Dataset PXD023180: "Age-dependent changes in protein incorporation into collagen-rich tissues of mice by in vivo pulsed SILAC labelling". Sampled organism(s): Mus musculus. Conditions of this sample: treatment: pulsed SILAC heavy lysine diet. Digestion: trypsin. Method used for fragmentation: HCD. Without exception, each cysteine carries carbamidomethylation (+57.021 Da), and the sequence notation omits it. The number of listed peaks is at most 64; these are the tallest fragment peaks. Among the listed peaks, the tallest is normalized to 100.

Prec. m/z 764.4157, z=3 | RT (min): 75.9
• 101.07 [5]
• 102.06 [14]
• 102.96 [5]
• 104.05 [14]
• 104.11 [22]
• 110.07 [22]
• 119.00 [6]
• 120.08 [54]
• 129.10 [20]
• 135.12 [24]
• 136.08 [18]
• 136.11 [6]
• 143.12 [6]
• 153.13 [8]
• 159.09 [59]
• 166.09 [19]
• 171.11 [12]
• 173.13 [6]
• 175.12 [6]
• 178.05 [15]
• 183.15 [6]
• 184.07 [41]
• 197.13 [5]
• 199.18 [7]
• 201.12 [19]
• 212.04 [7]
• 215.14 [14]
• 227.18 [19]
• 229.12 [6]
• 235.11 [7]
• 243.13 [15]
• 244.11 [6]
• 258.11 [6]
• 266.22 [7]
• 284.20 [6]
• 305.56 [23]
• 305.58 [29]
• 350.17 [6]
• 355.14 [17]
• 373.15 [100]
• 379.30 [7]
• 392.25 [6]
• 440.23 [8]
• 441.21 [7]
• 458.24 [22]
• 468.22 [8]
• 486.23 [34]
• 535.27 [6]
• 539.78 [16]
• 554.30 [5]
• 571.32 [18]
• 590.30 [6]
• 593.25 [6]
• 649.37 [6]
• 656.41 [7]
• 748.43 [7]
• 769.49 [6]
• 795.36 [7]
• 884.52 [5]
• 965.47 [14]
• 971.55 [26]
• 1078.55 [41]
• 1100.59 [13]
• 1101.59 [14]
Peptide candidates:
1. IGLLDHVTNDIESDINYLLK(+6): 99%
Calculated monoisotopic mass: 2290.2152 Da; Error: +4.4 ppm; Cleavages seen: 13 of 19; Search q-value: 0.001; Source protein: Angiotensin-converting enzyme (Ace, P09470); Position in protein: 442-461; Organism: Mus musculus; Stretches of unproven order: I1-G2, L4-H6, T8-D10, N16-Y17
Explained peaks: imm(E) 102.06, imm(H) 110.07, y1-H2O 135.12, imm(Y) 136.08, y1-NH3 136.11, a2 143.12, y1 153.13, b2 171.11, y2 266.22, b3 284.20, y3 379.30, b10++ 539.78, b6 649.37, y5 656.41, b7 748.43, y6 769.49, y7 884.52, y8 971.55, b10 1078.55, y9 1100.59, y9 M+1 1101.59